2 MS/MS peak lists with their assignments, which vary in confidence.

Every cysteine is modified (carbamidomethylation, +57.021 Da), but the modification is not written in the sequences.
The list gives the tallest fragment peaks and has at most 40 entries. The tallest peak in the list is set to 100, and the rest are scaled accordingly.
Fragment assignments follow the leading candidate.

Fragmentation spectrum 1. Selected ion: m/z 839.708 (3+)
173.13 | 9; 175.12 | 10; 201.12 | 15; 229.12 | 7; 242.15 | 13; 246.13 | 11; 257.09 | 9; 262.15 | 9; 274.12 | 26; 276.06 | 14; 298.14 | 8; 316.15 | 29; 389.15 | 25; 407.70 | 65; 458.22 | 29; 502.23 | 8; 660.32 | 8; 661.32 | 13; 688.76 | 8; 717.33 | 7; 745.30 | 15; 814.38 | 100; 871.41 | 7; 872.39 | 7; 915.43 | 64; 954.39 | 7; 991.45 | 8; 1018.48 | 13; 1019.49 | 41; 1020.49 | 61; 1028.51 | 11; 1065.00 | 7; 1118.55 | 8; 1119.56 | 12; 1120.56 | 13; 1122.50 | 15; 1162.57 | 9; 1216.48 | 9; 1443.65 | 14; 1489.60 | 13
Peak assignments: no assignments
Proposed peptide: no peptide assigned

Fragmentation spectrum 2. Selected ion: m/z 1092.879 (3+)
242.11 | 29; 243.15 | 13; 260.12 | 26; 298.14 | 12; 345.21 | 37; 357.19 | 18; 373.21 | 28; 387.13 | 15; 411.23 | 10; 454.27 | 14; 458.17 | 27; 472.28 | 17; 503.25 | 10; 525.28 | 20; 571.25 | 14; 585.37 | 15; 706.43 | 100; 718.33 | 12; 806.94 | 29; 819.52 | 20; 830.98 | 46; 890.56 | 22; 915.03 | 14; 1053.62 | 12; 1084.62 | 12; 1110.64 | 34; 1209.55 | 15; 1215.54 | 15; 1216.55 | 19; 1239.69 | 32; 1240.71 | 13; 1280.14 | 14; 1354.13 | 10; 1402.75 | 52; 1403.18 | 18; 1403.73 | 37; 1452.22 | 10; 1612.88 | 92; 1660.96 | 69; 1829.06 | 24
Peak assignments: no assignments
Proposed peptide: unassigned

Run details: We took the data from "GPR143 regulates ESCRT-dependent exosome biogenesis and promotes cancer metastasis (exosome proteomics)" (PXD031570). Source species: Homo sapiens. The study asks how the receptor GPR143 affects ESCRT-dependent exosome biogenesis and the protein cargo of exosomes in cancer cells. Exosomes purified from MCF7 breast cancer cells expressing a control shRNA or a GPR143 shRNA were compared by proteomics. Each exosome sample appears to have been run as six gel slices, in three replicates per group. Data were collected on Q Exactive.